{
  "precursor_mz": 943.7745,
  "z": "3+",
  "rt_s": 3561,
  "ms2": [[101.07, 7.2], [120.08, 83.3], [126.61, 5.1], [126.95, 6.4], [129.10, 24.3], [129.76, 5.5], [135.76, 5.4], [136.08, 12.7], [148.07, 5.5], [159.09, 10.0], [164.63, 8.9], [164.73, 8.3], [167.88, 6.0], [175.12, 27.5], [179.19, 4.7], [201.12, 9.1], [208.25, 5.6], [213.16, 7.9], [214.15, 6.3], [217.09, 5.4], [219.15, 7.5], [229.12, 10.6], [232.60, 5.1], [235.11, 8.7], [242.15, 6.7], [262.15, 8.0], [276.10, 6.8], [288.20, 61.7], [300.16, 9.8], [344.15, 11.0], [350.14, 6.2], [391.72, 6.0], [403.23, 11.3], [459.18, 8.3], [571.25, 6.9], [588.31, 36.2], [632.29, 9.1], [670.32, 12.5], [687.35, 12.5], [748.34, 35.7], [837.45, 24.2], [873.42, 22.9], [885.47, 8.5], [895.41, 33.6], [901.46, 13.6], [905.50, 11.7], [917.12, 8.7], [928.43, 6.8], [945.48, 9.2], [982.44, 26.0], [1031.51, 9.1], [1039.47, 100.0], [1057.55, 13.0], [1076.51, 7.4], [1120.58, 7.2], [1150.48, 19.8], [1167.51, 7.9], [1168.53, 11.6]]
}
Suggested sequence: QLAGAM[Oxidation]VWALDLDDFQGSFC[Carbamidomethyl]GQDLR [very strong]
Formula: C123H185N33O40S2
Theoretical neutral mass: 2828.2898 Da
Mass error: +4.2 ppm
Intensity explained: 69%
Bonds covered: 13 of 24
Protein match: Chitinase-3-like protein 1 (CHI3L1, P36222)
Position in protein: 345-369
Measured neutral mass: 2828.302 Da
Residues the ladder does not order: Q1-L2, A3-V7, A9-L10, D11-F15, G21-Q22
Peak labels: a1 at 101.07, immonium F at 120.08, immonium W at 159.09, y1 at 175.12, int LD-CO at 201.12, a2 at 214.15, int LD at 229.12, int SF at 235.11, b2 at 242.15, int GAM[Oxidation] at 276.10, y2 at 288.20, int ALD at 300.16, int DLD at 344.15, y3 at 403.23, int DLDD at 459.18, b6-NH3 at 571.25, y5 at 588.31, b7-NH3 at 670.32, b7 at 687.35, y6 at 748.34, b8 at 873.42, y7 at 895.41, y8 at 982.44, y9 at 1039.47, b10 at 1057.55, y10-NH3 at 1150.48, y10 at 1167.51

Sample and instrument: The sample originates from Homo sapiens. Recorded for this sample: material: macrophage secretome; strain: primary macrophages; method: LC-MS/MS, Q Exactive. The peptides come from proteins digested with trypsin. Fragmentation = HCD.